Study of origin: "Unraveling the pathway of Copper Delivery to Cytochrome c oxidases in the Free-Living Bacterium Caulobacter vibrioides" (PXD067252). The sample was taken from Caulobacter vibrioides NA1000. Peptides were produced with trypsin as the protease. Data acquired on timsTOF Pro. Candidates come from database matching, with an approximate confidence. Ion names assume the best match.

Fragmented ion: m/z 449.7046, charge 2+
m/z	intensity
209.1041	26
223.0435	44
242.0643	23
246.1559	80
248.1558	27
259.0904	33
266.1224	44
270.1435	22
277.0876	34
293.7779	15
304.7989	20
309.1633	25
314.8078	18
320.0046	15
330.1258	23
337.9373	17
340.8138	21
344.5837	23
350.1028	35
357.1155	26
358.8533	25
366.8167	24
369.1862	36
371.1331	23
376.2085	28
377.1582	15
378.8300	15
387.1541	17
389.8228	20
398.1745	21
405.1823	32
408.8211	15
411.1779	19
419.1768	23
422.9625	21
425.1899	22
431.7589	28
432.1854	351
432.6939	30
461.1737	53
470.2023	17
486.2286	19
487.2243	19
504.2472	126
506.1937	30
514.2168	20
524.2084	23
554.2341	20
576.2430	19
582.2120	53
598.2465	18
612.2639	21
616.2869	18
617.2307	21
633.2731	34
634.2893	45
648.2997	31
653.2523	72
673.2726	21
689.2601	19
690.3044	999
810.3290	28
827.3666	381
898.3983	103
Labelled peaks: 246.1559 [y2 +AR], 504.2472 [y4 +EE], 633.2731 [y5 +E], 690.3044 [y6 +G], 827.3666 [y7 +H], 209.1041 [b2 +AH], 266.1224 [b3 +G], 524.2084 [b5 +EE], 653.2523 [b6 +E], 486.2286 [y4-H2O], 487.2243 [y4-NH3], 673.2726 [y6-NH3], 810.3290 [y7-NH3], 405.1823 [y7-H2O²⁺], 377.1582 [b4-H2O], 506.1937 [b5-H2O], 898.3983 [precursor], 259.0904 [internal EE]
Candidates: {"AHGEEEAR": 0.99}
Elemental formula: C35H55N13O15
Theoretical neutral mass: 897.3941 Da
Error: +0.7 ppm
Explained intensity: 59%
Bond coverage: 6 of 7
Organism: Caulobacter vibrioides
Neutral mass: 897.395 Da
Cleavage: one end was not made by the enzyme
Order not shown by the fragments: A7-R8